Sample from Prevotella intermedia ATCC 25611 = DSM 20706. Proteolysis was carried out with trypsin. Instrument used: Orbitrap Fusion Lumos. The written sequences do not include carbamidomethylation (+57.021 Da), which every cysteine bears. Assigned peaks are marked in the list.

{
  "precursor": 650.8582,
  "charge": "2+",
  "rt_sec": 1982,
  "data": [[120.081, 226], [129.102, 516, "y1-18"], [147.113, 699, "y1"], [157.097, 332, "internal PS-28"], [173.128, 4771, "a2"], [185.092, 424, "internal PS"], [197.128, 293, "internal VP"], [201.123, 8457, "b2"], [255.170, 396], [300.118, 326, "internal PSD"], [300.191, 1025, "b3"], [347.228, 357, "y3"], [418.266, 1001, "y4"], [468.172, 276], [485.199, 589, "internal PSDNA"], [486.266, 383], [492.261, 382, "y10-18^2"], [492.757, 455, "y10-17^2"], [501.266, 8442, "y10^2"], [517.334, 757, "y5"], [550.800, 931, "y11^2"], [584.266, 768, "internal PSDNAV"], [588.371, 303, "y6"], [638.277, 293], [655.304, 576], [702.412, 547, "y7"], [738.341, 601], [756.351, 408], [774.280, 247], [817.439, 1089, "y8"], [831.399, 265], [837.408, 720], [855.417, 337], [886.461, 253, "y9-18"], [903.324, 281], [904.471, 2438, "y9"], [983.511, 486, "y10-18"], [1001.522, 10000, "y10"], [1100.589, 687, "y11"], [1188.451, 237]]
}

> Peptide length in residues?
Length: 13 residues.

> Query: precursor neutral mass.
1299.702 Da, calculated as (m/z − 1.00728) × 2.

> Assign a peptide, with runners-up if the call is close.
1. SIVPSDNAVATVK	very high

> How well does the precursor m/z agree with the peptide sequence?
Error -1.2 ppm vs. calculated m/z 650.8590.